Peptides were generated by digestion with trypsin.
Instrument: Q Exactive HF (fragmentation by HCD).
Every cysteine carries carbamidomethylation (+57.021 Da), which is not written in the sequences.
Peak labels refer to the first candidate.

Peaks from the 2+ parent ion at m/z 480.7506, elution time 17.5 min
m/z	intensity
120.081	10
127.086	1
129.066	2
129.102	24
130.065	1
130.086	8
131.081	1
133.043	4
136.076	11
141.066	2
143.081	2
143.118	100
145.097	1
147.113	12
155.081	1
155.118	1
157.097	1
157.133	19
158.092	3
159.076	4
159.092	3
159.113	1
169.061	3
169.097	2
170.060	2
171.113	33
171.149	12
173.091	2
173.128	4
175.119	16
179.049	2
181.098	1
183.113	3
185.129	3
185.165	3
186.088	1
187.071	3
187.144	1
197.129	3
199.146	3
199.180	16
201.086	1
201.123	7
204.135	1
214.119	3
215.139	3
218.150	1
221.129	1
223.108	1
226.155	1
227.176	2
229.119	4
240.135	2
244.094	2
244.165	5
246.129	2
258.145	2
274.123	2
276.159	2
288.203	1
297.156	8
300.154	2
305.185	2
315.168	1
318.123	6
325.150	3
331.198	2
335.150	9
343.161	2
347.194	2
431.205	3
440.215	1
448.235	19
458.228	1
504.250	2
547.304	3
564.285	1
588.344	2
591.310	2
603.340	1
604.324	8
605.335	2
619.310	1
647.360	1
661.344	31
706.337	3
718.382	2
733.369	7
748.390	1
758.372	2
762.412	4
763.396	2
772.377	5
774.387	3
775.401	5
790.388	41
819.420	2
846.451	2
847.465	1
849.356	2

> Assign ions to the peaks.
143.118 [a2]; 790.388 [y7]; 171.113 [b2]; 661.344 [y6]; 129.102 [internal-GV-CO]; 448.235 [y3]; 175.119 [y1]; 335.150 [y2]; 604.324 [y5]; 201.123 [internal-VE-CO]; 318.123 [y2-NH3]; 772.377 [y7-H2O]; 229.119 [internal-VE]; 159.076 [internal-EG-CO]; 133.043 [imm(C(cam))]; 547.304 [y4]; 169.061 [internal-EG-H2O]; 214.119 [internal-GGV]; 158.092 [y1-NH3]; 431.205 [y3-NH3]; 187.071 [internal-EG]; 244.094 [internal-EGG]; 300.154 [b3]; 246.129 [internal-LC-CO]; 343.161 [internal-VEGG]; 274.123 [internal-LC]; 157.097 [internal-GV]

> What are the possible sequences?
AVEGGVLCR
Estimated confidence: firm

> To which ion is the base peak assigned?
That's a2 at m/z 143.118, in other words the first 2 residues (AV), charge 1+, minus CO.

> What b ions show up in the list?
b2 and b3.